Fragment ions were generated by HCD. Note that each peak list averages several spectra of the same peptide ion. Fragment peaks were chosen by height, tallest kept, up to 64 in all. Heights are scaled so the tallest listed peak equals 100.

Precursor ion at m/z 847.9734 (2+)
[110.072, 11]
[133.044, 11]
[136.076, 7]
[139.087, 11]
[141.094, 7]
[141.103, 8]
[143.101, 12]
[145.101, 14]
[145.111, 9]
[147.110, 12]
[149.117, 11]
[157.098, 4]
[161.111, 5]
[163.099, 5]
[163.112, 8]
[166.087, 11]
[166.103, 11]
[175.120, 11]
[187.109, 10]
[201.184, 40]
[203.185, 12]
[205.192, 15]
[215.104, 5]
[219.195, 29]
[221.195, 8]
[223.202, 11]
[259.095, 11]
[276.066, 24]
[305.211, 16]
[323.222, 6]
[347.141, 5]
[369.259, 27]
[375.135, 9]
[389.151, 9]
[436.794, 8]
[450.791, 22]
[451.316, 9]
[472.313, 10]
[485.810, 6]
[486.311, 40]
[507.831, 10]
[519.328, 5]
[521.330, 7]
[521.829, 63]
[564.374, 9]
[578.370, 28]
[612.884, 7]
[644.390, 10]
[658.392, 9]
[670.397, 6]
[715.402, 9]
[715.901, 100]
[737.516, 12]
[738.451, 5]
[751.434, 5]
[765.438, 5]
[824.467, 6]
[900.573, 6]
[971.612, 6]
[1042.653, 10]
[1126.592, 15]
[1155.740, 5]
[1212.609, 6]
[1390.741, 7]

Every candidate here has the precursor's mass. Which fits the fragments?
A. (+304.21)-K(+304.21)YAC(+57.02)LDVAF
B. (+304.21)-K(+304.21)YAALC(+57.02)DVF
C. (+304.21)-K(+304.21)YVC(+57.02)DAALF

Answer: B

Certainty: confident, 99%
Annotated peaks: b7++ 715.901; b4++ 521.829; b5++ 578.370; tag ion 305.211; b1+ 737.516; immonium C(cam) 133.044; y1+ 166.087; b4+ 1042.653; internal LC(+57.02)D 389.151; b6++ 658.392; internal C(+57.02)DV 375.135; immonium Y 136.076; b3+ 971.612; b2+ 900.573; b8++ 765.438; b5+ 1155.740